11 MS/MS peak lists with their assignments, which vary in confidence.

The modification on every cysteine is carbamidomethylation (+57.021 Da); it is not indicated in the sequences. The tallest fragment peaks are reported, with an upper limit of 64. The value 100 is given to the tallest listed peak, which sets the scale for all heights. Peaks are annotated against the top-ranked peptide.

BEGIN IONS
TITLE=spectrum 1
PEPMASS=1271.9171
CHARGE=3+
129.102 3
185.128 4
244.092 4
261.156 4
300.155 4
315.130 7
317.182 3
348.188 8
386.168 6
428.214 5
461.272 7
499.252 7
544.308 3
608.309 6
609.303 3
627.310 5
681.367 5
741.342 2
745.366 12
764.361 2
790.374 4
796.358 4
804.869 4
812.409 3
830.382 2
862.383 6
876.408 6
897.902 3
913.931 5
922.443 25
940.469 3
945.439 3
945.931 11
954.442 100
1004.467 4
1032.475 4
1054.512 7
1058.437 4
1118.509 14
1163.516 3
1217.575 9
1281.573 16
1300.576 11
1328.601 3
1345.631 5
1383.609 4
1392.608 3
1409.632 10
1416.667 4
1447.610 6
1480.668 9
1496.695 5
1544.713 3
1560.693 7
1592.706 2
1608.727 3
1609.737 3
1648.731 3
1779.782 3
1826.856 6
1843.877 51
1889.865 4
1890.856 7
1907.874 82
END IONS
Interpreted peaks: -
Top hit: unidentified

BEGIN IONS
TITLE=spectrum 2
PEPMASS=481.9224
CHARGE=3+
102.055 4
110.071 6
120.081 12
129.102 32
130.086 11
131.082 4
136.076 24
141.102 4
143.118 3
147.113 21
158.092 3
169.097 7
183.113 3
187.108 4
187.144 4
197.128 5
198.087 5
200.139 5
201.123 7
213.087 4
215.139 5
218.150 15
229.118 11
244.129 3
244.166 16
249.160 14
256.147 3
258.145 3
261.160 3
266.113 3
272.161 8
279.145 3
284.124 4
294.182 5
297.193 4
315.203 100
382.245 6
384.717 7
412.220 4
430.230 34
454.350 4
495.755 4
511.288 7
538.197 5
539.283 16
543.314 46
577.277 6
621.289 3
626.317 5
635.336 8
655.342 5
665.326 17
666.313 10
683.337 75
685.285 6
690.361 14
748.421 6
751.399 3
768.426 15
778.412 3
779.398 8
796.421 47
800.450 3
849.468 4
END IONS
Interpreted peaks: -
Top hit: no confident match

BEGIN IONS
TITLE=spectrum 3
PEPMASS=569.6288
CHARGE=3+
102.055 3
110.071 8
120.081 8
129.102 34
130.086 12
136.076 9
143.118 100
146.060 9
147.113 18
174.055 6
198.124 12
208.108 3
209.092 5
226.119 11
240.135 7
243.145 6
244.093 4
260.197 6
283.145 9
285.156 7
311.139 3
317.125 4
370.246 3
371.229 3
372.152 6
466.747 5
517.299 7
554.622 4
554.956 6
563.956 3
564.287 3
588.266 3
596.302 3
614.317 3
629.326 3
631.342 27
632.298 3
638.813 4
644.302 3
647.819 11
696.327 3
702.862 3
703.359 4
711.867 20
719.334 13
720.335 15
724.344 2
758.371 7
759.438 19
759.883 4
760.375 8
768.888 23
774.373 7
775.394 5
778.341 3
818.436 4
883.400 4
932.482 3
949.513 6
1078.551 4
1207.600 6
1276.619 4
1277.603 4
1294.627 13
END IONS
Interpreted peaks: {"120.081": "imm F", "129.102": "y1-H2O", "130.086": "y1-NH3", "136.076": "imm Y", "143.118": "a1", "147.113": "y1", "198.124": "b3-H2O 2+", "260.197": "y2", "563.956": "precursor-NH3 3+", "564.287": "precursor-NH3 3+ 13C", "596.302": "b5-H2O", "614.317": "b5", "638.813": "y10-H2O 2+", "647.819": "y10 2+", "724.344": "b11 2+", "759.883": "y12-H2O 2+", "760.375": "y12-NH3 2+", "768.888": "y12 2+", "1207.600": "y9", "1276.619": "y10-H2O", "1277.603": "y10-NH3", "1294.627": "y10"}
Top hit: [Acetyl]-KQ[Deamidated]LSNTIY[Phospho]KTFLK, probability 0.99
Calculated monoisotopic mass: 1705.8692 Da
Order not fixed by the main ion series: Q2-L3, T6-F11

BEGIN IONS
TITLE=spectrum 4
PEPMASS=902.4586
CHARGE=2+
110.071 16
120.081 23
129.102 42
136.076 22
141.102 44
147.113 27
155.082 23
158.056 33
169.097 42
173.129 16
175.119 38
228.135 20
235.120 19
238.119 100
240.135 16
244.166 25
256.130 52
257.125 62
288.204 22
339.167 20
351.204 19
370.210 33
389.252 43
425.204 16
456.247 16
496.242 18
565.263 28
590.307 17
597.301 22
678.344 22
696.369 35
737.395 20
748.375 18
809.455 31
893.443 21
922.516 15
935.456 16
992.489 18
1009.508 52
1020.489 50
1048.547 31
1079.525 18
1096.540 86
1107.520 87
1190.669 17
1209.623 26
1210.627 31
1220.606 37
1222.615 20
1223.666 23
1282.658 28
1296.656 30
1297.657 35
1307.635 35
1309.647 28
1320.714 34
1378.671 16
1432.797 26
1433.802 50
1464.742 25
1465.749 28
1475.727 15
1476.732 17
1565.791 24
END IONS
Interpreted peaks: -
Top hit: no confident match

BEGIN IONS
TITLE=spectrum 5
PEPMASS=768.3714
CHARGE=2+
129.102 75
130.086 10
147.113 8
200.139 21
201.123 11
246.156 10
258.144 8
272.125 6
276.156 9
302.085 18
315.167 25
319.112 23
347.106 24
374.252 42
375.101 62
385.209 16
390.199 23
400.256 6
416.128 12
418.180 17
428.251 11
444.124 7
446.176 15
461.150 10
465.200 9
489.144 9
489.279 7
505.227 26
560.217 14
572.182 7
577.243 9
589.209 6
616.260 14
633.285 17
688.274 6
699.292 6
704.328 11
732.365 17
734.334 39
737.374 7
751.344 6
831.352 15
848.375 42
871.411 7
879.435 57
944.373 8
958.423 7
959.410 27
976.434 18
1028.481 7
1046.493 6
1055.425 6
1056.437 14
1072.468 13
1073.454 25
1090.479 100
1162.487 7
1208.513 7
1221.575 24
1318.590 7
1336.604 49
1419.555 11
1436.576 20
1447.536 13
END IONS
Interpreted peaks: -
Top hit: not identified

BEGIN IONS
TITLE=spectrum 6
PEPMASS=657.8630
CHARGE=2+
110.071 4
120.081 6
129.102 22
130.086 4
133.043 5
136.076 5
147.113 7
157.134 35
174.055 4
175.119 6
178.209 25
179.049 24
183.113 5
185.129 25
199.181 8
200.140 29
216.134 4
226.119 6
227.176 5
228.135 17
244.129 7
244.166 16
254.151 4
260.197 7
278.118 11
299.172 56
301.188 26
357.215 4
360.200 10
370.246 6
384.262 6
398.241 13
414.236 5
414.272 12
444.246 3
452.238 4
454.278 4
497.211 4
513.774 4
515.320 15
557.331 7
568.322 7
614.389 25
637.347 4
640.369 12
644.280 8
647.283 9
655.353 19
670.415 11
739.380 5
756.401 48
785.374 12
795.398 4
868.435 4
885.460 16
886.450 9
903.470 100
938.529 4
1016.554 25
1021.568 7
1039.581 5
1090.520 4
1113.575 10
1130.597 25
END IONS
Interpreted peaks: {"129.102": "y1-H2O", "130.086": "y1-NH3", "136.076": "imm Y", "147.113": "y1", "200.140": "a2", "216.134": "y2-H2O", "228.135": "b2", "299.172": "b3", "452.238": "y7 2+", "885.460": "y7-H2O", "886.450": "y7-NH3", "903.470": "y7", "1016.554": "y8"}
Top hit: NIALIITVY[Phospho]SK, probability 0.85
Calculated monoisotopic mass: 1313.6996 Da
Order not fixed by the main ion series: N1-I2, I5-S10

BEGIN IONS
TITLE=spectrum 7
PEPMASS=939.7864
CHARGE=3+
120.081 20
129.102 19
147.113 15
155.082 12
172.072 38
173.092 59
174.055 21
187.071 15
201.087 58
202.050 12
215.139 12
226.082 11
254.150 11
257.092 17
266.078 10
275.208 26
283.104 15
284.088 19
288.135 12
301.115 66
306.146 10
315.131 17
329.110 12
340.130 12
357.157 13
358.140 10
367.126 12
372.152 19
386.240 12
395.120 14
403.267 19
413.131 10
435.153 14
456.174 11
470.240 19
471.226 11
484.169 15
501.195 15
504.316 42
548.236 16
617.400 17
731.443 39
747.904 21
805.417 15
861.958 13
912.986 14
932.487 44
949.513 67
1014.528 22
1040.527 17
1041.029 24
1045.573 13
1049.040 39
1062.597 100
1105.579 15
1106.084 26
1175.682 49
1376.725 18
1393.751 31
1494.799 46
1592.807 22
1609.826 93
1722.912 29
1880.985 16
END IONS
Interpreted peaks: -
Top hit: unidentified

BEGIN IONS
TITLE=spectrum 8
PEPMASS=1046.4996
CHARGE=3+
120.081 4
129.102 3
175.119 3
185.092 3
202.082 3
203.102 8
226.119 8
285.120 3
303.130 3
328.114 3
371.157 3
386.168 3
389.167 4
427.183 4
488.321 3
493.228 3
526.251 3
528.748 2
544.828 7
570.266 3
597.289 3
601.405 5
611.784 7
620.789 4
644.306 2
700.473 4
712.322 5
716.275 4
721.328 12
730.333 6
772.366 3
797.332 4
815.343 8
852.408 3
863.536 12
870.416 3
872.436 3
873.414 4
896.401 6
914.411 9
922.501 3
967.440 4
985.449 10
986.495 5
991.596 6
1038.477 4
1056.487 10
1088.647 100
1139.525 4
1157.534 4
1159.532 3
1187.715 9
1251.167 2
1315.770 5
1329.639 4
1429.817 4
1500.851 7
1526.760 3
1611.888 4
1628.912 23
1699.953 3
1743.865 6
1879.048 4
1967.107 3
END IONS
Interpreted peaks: -
Top hit: unassigned

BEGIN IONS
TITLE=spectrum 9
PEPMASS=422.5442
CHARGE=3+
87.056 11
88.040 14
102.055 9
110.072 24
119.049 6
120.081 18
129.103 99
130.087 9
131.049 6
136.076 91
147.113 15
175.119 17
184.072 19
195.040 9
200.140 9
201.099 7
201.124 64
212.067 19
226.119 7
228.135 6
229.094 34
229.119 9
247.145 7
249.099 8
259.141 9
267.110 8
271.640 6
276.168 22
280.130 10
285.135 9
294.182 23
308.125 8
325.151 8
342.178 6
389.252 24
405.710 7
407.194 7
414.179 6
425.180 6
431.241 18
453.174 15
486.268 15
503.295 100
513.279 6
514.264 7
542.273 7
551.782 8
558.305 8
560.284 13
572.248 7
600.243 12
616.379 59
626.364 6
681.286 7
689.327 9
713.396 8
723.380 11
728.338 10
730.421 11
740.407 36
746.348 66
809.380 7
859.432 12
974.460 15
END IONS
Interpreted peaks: {"88.040": "imm D", "129.103": "y1-H2O", "130.087": "y1-NH3", "136.076": "imm Y", "147.113": "y1", "407.194": "b3", "551.782": "y9 2+", "600.243": "int KDLY[Phospho]", "728.338": "y6-H2O", "746.348": "y6", "859.432": "y7", "974.460": "y8"}
Top hit: YKDLY[Phospho]VSGLK, probability 0.95
Calculated monoisotopic mass: 1264.6105 Da
Order not fixed by the main ion series: Y5-L9

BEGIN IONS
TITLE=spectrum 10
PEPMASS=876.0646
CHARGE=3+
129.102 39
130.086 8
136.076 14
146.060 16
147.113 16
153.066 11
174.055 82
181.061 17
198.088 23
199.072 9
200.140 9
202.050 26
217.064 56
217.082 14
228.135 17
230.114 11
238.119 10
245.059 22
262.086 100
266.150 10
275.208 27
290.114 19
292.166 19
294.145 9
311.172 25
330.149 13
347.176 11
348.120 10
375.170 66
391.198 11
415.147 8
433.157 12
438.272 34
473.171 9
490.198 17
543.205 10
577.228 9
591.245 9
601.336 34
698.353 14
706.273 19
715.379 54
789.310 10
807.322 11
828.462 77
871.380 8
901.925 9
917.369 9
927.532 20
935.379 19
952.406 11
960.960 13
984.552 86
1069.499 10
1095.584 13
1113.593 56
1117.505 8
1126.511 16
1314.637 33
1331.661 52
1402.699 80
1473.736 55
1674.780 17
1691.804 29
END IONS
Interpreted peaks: -
Top hit: none found

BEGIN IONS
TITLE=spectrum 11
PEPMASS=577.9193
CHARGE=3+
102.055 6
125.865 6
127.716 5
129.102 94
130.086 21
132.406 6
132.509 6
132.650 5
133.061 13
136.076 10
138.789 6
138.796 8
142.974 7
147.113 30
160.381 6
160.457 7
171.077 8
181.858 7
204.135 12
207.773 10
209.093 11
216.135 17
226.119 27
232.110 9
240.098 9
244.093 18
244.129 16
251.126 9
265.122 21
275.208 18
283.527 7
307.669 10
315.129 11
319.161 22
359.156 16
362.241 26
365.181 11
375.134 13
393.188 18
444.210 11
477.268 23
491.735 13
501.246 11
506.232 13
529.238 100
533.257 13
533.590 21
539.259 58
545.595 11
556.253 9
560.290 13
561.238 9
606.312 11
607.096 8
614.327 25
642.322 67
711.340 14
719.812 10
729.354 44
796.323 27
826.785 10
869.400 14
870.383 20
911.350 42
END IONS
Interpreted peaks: {"102.055": "imm E", "129.102": "y1-H2O", "130.086": "y1-NH3", "147.113": "y1", "265.122": "b4 2+", "275.208": "y2", "362.241": "y3", "365.181": "b6 2+", "477.268": "y4", "501.246": "a4", "529.238": "b4", "606.312": "y5", "614.327": "a5", "642.322": "b5", "711.340": "b6-H2O", "729.354": "b6"}
Top hit: N[Deamidated]REQLST[Phospho]SEEN[Deamidated]SKK, probability 0.70; NREQ[Deamidated]LST[Phospho]SEEN[Deamidated]SKK, probability 0.15; NREQ[Deamidated]LSTS[Phospho]EEN[Deamidated]SKK, probability 0.10
The doubt is over which residue is modified.

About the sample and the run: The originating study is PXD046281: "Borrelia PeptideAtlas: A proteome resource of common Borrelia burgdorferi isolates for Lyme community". The sample comes from Borreliella burgdorferi.